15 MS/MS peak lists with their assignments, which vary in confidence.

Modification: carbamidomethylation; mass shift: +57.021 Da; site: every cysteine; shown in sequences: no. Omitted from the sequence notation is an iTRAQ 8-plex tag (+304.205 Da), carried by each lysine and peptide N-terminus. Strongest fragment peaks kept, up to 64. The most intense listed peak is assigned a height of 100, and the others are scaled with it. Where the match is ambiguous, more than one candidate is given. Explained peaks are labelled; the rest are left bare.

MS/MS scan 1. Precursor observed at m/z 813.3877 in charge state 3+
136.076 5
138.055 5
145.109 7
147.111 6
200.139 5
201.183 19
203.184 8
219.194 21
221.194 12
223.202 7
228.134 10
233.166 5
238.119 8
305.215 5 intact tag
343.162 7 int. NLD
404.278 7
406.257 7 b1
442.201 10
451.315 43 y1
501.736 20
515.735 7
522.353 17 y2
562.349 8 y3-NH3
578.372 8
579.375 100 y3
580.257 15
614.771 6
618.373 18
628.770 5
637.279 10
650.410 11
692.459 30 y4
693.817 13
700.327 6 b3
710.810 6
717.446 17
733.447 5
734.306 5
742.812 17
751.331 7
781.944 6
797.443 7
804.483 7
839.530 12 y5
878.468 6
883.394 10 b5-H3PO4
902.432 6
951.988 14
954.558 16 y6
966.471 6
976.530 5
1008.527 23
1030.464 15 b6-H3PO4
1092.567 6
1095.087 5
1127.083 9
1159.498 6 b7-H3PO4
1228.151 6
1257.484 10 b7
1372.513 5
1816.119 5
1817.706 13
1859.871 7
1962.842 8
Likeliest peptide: TM[+15.9949]M[+15.9949]NS[+79.9663]FQ[+0.9840]NLDFIGAK (confidence 90%)
Calculated monoisotopic mass: 2437.1520 Da; Order not shown by the fragments: N4-Q7, N8-L9

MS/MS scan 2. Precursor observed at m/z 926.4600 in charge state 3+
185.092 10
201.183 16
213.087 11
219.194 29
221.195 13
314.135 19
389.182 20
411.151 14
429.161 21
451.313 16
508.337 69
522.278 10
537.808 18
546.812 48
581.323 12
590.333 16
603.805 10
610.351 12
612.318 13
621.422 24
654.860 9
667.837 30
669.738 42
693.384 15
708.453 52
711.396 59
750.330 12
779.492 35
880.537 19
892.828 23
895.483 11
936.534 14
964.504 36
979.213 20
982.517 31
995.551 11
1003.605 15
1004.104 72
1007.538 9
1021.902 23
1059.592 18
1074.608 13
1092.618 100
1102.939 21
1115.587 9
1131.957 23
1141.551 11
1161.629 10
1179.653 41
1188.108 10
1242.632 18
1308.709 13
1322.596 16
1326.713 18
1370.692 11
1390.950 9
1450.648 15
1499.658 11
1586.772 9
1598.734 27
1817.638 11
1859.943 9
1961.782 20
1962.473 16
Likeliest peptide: no reliable match

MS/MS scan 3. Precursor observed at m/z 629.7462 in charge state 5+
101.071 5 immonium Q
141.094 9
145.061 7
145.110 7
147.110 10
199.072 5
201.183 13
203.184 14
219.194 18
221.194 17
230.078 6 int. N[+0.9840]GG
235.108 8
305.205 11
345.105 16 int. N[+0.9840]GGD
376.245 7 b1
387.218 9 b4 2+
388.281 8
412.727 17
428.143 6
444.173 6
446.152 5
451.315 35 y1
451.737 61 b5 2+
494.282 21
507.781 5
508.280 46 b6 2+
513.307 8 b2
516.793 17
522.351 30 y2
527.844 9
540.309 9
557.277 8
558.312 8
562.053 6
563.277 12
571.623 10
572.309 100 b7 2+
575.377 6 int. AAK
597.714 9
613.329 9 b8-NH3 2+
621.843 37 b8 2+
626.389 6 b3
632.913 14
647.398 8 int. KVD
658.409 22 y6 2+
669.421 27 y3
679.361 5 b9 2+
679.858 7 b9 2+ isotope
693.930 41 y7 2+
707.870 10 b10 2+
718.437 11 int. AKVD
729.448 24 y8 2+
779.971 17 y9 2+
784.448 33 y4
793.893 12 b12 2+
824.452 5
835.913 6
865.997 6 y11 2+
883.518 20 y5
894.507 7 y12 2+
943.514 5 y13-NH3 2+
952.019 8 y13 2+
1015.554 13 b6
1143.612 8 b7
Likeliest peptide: AHIM[+15.9949]EIQVN[+0.9840]GGDTAAKVDFAK (confidence 90%)
Calculated monoisotopic mass: 3143.7053 Da; Order not shown by the fragments: G11-D12

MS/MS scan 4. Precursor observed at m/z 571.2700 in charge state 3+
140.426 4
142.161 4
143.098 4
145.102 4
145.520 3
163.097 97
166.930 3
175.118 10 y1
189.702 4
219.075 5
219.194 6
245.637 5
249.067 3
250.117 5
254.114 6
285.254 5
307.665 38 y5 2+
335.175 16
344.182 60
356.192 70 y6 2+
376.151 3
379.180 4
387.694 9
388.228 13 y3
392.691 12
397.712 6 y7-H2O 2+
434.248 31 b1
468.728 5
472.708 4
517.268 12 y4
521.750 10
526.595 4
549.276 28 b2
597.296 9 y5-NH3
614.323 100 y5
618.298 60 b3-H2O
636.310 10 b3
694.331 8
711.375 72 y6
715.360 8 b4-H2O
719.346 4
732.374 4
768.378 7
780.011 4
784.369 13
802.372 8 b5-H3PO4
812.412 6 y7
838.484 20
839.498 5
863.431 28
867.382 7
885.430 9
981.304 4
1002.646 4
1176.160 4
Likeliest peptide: EDSPS[+79.9663]TPPEVNR (confidence 35%) / EDS[+79.9663]PSTPPEVNR (confidence 30%) / EDSPST[+79.9663]PPEVNR (confidence 25%)

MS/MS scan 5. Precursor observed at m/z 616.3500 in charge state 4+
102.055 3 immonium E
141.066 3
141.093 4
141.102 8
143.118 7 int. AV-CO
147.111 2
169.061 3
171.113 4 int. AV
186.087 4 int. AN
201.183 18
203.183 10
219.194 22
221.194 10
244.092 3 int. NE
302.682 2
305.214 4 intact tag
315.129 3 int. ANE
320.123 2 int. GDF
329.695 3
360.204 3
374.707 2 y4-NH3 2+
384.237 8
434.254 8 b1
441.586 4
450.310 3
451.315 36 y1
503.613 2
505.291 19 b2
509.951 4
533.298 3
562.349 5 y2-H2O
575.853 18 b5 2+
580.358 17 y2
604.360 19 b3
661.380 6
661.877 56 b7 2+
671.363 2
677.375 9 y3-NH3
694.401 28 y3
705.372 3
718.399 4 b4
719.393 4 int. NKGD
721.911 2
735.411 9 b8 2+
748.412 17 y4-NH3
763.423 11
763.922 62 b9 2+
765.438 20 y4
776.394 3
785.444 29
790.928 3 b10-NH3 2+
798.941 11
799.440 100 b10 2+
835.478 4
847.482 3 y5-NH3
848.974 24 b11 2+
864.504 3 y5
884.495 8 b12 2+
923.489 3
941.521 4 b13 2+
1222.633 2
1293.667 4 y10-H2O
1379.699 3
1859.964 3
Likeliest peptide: EAVNKGDFGAVANEK picked at isotope +1 (confidence 99%)
Calculated monoisotopic mass: 2460.3741 Da; Order not shown by the fragments: G6-D7

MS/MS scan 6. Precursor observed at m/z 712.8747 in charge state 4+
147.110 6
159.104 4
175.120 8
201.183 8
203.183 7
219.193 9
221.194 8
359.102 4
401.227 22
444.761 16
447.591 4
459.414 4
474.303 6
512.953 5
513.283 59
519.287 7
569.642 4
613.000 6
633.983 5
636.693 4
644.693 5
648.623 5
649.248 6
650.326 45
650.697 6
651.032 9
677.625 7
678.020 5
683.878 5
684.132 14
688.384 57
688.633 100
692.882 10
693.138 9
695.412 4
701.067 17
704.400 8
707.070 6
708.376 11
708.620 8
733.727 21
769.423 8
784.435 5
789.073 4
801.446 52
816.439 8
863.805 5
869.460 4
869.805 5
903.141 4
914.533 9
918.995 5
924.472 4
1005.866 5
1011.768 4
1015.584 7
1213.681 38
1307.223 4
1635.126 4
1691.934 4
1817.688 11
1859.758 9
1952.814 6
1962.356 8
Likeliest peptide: no peptide assigned

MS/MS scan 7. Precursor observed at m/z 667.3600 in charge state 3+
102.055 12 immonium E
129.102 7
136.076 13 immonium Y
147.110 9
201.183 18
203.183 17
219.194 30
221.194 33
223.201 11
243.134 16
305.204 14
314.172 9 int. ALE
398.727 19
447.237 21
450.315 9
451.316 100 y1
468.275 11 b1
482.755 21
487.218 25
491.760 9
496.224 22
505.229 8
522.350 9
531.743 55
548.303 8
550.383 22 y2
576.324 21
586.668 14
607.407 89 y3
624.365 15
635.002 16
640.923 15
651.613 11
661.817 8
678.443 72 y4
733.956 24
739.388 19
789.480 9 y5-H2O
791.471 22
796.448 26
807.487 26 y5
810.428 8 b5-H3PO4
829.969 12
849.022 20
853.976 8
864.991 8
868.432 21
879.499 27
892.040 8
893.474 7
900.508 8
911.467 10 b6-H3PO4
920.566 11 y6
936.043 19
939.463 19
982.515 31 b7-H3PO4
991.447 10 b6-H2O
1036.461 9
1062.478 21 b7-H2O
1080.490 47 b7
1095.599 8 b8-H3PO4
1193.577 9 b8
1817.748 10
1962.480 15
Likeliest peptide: YTAS[+79.9663]TTALEAGVK (confidence 55%) / YT[+79.9663]ASTTALEAGVK (confidence 30%) / YTAST[+79.9663]TALEAGVK (confidence 15%)

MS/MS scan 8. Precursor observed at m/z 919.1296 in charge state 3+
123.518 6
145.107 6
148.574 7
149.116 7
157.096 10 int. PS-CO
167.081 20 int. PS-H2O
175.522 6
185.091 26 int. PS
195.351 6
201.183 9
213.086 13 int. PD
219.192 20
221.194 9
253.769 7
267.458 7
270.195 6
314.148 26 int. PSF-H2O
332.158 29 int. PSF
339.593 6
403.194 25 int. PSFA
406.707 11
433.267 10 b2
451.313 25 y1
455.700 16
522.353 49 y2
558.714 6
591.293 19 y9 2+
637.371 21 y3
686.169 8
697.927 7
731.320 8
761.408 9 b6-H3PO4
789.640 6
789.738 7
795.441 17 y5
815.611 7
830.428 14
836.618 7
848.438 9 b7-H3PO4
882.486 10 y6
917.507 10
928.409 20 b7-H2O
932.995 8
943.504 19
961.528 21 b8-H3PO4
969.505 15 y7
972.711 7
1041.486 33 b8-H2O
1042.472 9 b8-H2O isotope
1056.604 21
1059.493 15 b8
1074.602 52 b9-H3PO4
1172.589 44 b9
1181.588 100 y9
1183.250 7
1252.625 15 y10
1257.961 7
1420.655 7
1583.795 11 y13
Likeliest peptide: GAGTS[+79.9663]TSILPSFAPDSSSADAK (confidence 55%) / GAGT[+79.9663]STSILPSFAPDSSSADAK (confidence 30%) / GAGTST[+79.9663]SILPSFAPDSSSADAK (confidence 10%)

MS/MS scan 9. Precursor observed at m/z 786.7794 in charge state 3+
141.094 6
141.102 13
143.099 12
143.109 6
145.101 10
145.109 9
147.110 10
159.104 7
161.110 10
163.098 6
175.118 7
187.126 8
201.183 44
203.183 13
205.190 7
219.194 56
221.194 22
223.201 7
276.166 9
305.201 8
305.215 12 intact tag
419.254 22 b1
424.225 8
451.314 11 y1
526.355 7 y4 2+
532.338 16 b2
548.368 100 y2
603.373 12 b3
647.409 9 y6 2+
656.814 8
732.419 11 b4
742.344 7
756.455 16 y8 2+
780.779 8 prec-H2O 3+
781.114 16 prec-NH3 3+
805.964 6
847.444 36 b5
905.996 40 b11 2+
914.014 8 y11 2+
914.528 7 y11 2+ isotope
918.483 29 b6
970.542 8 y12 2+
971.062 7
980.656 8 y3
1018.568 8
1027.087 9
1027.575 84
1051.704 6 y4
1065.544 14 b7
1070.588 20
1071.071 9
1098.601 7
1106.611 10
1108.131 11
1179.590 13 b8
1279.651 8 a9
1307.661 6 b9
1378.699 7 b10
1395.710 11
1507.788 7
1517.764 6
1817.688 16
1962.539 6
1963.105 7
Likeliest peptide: NLAEDAFNQAKPK (confidence 99%)
Calculated monoisotopic mass: 2357.3471 Da; Order not shown by the fragments: none

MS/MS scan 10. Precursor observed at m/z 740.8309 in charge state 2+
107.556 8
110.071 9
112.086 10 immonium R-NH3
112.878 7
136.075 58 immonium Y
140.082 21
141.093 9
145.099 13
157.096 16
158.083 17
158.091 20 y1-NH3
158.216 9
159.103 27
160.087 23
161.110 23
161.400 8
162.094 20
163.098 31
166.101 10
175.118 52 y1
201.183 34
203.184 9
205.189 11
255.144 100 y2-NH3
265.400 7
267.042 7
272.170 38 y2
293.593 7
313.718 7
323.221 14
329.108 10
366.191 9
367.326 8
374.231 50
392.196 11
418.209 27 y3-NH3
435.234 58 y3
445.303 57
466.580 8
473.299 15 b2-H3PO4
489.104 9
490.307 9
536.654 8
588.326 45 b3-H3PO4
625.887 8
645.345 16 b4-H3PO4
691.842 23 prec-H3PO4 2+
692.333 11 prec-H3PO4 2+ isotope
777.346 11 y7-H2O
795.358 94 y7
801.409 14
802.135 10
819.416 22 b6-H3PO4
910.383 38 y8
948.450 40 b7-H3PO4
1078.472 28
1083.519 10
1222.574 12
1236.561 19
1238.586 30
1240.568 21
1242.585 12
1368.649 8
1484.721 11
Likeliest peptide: S[+79.9663]VDGSSEYPR (confidence 99%)
Calculated monoisotopic mass: 1479.6550 Da; Order not shown by the fragments: S1-V2, G4-E7

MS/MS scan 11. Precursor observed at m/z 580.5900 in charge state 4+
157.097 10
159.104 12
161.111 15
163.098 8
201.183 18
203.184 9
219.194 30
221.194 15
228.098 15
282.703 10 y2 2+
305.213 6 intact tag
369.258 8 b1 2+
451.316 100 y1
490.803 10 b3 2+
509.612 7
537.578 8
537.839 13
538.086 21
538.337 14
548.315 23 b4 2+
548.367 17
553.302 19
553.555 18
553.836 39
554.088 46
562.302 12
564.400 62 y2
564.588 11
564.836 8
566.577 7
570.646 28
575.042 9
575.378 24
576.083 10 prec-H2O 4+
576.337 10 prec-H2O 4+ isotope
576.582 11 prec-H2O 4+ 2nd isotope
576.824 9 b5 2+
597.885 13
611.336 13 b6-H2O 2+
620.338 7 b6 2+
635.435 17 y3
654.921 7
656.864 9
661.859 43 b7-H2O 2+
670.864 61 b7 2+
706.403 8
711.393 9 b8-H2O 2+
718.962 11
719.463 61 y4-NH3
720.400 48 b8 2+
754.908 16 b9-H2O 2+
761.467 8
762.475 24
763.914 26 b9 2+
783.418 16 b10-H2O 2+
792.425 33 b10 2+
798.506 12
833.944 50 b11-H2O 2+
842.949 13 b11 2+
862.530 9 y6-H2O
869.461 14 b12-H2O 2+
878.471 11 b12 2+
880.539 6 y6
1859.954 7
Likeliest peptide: KNEDGSTVSGTALK (confidence 99%)
Calculated monoisotopic mass: 2318.3210 Da; Order not shown by the fragments: N2-E3

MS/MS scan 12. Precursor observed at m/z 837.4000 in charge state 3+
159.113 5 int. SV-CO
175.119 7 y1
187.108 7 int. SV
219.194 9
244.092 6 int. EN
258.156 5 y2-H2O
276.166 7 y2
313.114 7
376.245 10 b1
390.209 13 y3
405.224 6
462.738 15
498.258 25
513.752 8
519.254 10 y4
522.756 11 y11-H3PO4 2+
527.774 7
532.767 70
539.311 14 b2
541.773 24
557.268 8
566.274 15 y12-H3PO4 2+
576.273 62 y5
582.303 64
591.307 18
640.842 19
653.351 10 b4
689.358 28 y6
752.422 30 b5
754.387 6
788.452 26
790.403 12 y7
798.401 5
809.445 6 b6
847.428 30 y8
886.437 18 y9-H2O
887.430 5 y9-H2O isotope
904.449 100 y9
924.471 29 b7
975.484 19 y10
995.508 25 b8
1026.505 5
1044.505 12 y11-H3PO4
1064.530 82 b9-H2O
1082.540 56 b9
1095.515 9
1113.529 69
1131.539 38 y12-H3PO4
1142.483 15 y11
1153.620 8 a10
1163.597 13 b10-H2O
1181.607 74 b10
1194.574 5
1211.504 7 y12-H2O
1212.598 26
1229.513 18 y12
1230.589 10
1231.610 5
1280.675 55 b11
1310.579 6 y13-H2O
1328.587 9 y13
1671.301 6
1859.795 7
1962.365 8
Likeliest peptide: AYGGVGDASVVSS[+79.9663]AGGTLGENTR picked at isotope +1 (confidence 99%)
Calculated monoisotopic mass: 2508.1800 Da; Order not shown by the fragments: none

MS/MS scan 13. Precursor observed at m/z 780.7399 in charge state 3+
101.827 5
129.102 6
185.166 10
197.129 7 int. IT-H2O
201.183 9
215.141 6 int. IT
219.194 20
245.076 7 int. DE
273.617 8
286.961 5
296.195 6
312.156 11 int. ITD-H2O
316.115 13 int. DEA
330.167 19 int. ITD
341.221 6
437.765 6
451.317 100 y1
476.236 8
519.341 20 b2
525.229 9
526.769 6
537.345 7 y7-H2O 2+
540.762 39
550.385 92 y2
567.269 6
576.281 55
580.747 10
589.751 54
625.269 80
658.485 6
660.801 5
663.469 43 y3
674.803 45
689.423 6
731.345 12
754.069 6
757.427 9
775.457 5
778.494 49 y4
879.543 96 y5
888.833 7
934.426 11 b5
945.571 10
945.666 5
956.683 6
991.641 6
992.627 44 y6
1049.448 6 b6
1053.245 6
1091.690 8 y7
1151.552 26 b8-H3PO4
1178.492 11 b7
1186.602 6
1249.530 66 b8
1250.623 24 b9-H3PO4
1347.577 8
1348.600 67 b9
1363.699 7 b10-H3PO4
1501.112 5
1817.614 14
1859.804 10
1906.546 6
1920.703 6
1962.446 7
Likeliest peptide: TIS[+79.9663]TM[+15.9949]DEAVITDLVK (confidence 70%) / TIST[+79.9663]M[+15.9949]DEAVITDLVK (confidence 25%)

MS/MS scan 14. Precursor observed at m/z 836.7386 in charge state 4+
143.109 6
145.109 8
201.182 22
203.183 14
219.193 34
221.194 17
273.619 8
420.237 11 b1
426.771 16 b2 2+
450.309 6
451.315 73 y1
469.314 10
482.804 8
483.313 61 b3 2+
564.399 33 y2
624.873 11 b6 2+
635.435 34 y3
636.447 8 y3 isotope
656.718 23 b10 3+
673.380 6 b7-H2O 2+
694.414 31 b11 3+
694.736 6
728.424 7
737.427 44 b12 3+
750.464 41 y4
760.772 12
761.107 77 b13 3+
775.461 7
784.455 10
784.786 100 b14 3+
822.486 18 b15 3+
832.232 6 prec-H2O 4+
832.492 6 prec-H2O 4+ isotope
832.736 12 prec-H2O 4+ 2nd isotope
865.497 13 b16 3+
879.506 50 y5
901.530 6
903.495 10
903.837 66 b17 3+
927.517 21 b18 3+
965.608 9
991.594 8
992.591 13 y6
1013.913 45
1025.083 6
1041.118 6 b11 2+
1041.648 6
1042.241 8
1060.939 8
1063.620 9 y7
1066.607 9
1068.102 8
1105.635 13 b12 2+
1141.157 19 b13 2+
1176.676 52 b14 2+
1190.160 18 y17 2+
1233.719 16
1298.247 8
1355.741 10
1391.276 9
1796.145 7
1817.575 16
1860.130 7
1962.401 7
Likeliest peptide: DKIPADDKTALEAAIEDAIK (confidence 99%)
Calculated monoisotopic mass: 3342.9321 Da; Order not shown by the fragments: P4-D6, D7-A10

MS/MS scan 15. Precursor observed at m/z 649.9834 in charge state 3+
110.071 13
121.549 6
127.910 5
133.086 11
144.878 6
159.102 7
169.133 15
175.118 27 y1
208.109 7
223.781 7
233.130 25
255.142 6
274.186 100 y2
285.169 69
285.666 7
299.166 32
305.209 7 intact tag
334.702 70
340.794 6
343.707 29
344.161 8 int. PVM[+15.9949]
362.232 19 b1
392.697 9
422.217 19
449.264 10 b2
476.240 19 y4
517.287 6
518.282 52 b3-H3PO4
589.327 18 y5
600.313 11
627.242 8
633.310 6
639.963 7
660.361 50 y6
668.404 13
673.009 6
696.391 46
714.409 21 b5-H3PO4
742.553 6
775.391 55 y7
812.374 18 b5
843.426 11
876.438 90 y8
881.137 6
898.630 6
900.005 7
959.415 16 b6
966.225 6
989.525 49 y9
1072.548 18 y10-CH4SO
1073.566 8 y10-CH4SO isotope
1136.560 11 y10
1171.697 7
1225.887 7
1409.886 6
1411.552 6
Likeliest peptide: GSS[+79.9663]PVM[+15.9949]ITDALSDVR (confidence 98%)
Calculated monoisotopic mass: 1946.9327 Da; Order not shown by the fragments: S3-V5, S12-D13

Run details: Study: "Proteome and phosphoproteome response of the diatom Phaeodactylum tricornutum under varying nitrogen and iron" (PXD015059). Source organism: Phaeodactylum tricornutum. Recorded on LTQ Orbitrap Velos.